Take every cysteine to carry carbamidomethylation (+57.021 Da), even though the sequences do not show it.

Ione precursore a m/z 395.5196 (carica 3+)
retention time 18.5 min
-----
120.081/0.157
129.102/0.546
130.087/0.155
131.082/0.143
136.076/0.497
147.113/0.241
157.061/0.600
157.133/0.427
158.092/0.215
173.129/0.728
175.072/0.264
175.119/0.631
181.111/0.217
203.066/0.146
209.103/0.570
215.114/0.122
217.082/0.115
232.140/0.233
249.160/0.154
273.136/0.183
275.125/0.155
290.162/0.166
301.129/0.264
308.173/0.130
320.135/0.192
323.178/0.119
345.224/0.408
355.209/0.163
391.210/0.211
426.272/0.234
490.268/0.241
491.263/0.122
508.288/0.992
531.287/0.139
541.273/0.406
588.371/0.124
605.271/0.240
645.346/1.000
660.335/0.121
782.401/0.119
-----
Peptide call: SDEAHHYLGR (confidence 99%)
Theoretical neutral mass: 1183.5370 Da; Mass error: -0.1 ppm; Explained intensity: 51%; Bonds covered: 7 of 9; Protein match: Na(+)-translocating NADH-quinone reductase subunit A (nqrA, B4EUT4); Organism: Proteus mirabilis
Peak labels: 136.076 -> immonium Y, 158.092 -> y1-NH3, 175.072 -> a2, 175.119 -> y1, 203.066 -> b2, 209.103 -> int AH, 215.114 -> y2-NH3, 232.140 -> y2, 273.136 -> int HY-CO, 275.125 -> int HH, 301.129 -> int HY, 323.178 -> y5++, 345.224 -> y3, 491.263 -> y4-NH3, 508.288 -> y4, 645.346 -> y5, 782.401 -> y6

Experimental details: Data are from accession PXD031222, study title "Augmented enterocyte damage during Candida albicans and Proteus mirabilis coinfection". The study's record names Candida albicans and Proteus mirabilis HI4320. Experimental condition: strain: HI4320; medium: KBM cell culture medium; treatment: none (unconditioned medium); time: 5 h. Peptides were produced with trypsin as the protease. MS used: Q Exactive HF.